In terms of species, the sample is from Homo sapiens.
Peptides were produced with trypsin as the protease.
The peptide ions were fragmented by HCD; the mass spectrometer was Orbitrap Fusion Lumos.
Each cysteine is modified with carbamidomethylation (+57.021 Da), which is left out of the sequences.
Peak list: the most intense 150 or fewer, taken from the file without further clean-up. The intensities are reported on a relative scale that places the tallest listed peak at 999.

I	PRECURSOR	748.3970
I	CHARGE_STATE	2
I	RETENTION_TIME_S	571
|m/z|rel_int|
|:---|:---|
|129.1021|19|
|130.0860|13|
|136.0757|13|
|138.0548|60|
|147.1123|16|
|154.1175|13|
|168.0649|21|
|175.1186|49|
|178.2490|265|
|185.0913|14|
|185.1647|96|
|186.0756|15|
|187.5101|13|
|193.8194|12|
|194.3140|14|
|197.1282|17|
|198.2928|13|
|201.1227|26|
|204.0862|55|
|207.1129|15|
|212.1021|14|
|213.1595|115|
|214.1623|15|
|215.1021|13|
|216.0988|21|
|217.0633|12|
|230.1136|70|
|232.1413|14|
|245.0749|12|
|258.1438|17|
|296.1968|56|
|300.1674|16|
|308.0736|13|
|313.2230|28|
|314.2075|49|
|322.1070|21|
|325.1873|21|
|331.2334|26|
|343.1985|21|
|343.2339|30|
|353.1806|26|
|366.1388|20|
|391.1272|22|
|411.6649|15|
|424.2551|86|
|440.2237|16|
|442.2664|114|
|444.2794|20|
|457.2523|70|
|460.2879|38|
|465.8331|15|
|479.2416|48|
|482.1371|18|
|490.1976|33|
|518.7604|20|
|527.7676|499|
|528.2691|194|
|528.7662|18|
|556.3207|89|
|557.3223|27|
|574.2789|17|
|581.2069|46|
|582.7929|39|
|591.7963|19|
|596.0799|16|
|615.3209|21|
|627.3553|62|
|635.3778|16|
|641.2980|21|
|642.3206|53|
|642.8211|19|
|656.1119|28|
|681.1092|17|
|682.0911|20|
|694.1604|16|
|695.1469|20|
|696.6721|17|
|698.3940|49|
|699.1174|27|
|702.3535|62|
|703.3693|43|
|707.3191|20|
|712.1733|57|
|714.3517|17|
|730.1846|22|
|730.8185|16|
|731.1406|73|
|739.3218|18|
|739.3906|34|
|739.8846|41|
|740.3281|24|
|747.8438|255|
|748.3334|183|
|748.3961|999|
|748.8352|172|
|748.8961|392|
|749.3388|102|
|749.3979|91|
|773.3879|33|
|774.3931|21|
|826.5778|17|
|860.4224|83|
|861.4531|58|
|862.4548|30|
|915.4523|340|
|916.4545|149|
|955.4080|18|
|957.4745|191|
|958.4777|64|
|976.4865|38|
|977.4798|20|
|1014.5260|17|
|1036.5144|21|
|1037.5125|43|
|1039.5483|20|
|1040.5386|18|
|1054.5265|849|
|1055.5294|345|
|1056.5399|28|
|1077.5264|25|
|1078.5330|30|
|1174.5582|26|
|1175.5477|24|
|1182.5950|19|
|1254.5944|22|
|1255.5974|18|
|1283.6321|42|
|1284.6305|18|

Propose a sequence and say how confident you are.
1. VLTQPPSASGTPGQR (almost certain, 99%)

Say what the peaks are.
{"175.1186": "y1", "185.0913": "int. PS", "185.1647": "a2", "212.1021": "int. TQ-H2O", "213.1595": "b2", "214.1623": "b2 M+1", "216.0988": "int. ASG", "230.1136": "int. TQ", "296.1968": "b3-H2O", "314.2075": "b3", "325.1873": "int. LTQ-H2O", "343.1985": "int. LTQ", "353.1806": "int. PPSA", "424.2551": "b4-H2O", "440.2237": "y4-NH3", "442.2664": "b4", "457.2523": "y4", "479.2416": "y10++", "518.7604": "y11-H2O++", "527.7676": "y11++", "528.2691": "y11++ M+1", "528.7662": "y11++ M+2", "582.7929": "y12-H2O++", "591.7963": "y12++", "615.3209": "y6", "642.3206": "y13++", "642.8211": "y13++ M+1", "702.3535": "y7", "739.3906": "precursor-H2O++", "739.8846": "precursor-NH3++", "748.3961": "precursor++", "748.8961": "precursor++ M+1", "749.3979": "precursor++ M+2", "773.3879": "y8", "774.3931": "y8 M+1", "860.4224": "y9", "957.4745": "y10", "958.4777": "y10 M+1", "1036.5144": "y11-H2O", "1039.5483": "b11", "1054.5265": "y11", "1055.5294": "y11 M+1", "1056.5399": "y11 M+2", "1182.5950": "y12", "1283.6321": "y13", "1284.6305": "y13 M+1"}